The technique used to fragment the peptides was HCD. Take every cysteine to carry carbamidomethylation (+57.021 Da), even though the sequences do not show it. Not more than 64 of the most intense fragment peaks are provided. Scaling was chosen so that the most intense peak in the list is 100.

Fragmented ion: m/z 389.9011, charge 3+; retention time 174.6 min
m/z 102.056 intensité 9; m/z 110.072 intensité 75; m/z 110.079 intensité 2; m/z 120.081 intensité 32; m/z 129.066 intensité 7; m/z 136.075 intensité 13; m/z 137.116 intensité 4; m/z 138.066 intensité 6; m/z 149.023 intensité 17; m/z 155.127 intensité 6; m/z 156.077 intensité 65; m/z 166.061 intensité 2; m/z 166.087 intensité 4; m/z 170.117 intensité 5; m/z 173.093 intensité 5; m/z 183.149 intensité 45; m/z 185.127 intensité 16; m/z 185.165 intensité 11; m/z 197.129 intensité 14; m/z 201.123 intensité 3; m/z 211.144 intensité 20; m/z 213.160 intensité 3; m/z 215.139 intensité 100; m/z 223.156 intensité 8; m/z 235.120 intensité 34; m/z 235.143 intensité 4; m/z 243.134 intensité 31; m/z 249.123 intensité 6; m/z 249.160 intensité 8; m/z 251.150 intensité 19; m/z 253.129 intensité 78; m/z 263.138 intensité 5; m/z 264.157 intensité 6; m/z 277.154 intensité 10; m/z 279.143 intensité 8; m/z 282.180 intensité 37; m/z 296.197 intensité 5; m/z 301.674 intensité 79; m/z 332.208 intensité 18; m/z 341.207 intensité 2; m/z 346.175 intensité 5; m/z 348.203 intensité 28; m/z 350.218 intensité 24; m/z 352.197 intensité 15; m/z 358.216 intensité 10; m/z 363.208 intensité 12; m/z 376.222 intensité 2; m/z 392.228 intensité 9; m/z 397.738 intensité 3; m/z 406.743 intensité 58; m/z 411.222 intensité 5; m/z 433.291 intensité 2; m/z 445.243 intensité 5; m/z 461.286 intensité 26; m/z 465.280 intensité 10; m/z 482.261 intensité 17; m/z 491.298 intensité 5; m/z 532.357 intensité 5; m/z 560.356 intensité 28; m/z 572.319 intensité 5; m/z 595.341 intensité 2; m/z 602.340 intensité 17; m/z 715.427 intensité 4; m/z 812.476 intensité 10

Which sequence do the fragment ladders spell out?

The neutral mass calculated from the precursor m/z 389.9011 and charge 3+ is 1166.681 Da.

Reading the y ions from the C-terminus, with water plus a proton (19.018) as the start:
y1 156.077: +137.059 = H
y2 253.129: +97.052 = P
y3 352.197: +99.068 = V
y4 465.280: +113.083 = L/I
y5 602.340: +137.060 = H
y6 715.427: +113.087 = L/I
y7 812.476: +97.049 = P
From the final y ion to the whole peptide (MH+): 355.21 = an unassigned stretch

What the steps support is {355.21}PLHLVPH; they leave the rest open. L = Leu or Ile.

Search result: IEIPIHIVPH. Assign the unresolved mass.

IEI weighs 355.211, for the gap of 355.21.
Total: 1166.681 Da calculated, 1166.681 Da from the precursor.

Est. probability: 99%
Ions assigned: 156.08 y1, 253.13 y2, 352.20 y3, 465.28 y4, 602.34 y5, 301.67 y5(2+), 715.43 y6, 358.22 y6(2+), 812.48 y7, 406.74 y7(2+), 243.13 b2, 138.07 y1-H2O, 235.12 y2-H2O, 215.14 a2, 183.15 internal-IP-CO, 185.17 internal-IV-CO, 197.13 internal-VP, 211.14 internal-IP, 213.16 internal-IV, 223.16 internal-IH-CO, 251.15 internal-IH, 348.20 internal-PIH, 350.22 internal-HIV, 461.29 internal-IPIH, 560.36 internal-PIHIV, 102.06 Imm-E, 110.07 Imm-H